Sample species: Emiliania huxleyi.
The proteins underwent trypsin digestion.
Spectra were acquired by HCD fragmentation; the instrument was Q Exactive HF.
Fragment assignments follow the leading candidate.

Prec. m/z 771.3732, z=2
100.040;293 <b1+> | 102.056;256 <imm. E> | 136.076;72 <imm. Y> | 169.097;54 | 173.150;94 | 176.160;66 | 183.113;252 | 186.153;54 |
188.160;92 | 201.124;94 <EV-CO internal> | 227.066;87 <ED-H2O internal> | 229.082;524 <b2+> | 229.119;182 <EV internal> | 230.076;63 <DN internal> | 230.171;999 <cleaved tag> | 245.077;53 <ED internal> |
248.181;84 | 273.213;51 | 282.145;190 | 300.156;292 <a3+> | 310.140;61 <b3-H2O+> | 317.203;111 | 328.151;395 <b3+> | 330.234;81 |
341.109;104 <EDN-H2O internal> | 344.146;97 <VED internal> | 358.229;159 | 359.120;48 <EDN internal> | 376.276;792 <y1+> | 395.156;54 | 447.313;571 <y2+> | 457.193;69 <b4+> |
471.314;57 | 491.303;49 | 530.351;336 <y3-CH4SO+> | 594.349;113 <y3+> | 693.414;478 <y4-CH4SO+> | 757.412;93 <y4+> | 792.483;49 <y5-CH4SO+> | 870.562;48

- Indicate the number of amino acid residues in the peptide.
  Peptide length = 11 residues.

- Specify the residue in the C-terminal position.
  Lysine, i.e. K.

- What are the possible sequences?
  1. [+42.0106]-GEVEDNVYM[+15.9949]AK[+229.1629] 99%

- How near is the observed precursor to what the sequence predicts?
  The m/z should be 771.3714 in theory, so the error is +2.4 ppm.

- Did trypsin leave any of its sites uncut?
  There are none.

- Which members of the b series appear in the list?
  b1, b2, b3 and b4.